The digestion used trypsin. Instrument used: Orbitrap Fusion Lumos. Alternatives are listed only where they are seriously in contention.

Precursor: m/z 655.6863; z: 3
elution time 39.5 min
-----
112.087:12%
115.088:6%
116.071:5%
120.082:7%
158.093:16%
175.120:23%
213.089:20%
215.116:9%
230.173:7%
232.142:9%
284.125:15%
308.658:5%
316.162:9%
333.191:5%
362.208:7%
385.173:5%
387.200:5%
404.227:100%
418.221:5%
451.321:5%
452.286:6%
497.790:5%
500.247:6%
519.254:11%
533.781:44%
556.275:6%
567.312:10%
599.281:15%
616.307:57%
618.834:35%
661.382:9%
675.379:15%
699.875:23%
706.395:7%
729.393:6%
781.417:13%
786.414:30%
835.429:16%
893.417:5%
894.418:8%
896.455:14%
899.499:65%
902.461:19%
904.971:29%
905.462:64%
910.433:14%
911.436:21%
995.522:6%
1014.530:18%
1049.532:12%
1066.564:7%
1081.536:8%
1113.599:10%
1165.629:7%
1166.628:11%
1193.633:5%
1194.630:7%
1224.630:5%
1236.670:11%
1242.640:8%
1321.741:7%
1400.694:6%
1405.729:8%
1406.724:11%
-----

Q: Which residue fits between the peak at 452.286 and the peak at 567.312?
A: Peak-to-peak difference 115.026; matches aspartate (D), residue mass 115.027.

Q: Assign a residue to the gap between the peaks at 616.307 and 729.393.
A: gap=113.086; residue=leucine or isoleucine (L/I); residue mass=113.084

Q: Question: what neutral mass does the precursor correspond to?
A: (m/z − 1.00728) × 3 = 1964.037 Da.

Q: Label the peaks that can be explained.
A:
imm R-NH3: 112.087
imm F: 120.082
y1-NH3: 158.093
y1: 175.120
PD internal: 213.089
y2-NH3: 215.116
y2: 232.142
PDA internal: 284.125
y6++: 308.658
y3-NH3: 316.162
y3: 333.191
b3++: 362.208
PDAT internal: 385.173
y4-NH3: 387.200
y4: 404.227
b4-NH3++: 418.221
b1: 452.286
DREV internal: 500.247
y5: 519.254
b6++: 533.781
b2: 567.312
y6-NH3: 599.281
y6: 616.307
b8++: 618.834
b9++: 675.379
y13++: 699.875
b3-NH3: 706.395
y7: 729.393
b11++: 781.417
y8: 786.414
b4-NH3: 835.429
y9: 899.499
y10: 1014.530
b6-NH3: 1049.532
b6: 1066.564
y11: 1113.599
y12-H2O: 1224.630
b8: 1236.670
y12: 1242.640

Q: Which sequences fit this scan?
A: [TMTpro]-FDREVDIGIPDATGR
Reliability: high
Not ruled out: none

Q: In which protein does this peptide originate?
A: Transitional endoplasmic reticulum ATPase (Vcp, Q01853), residues 363 to 377.

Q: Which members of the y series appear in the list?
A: y1, y2, y3, y4, y5, y6, y7, y8, y9, y10, y11, y12 and y13.

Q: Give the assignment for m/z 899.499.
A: The identity of the m/z 899.499 peak is y9: the last 9 residues (IGIPDATGR), charge 1+.

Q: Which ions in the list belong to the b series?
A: b1, b2, b3, b6, b8, b9 and b11.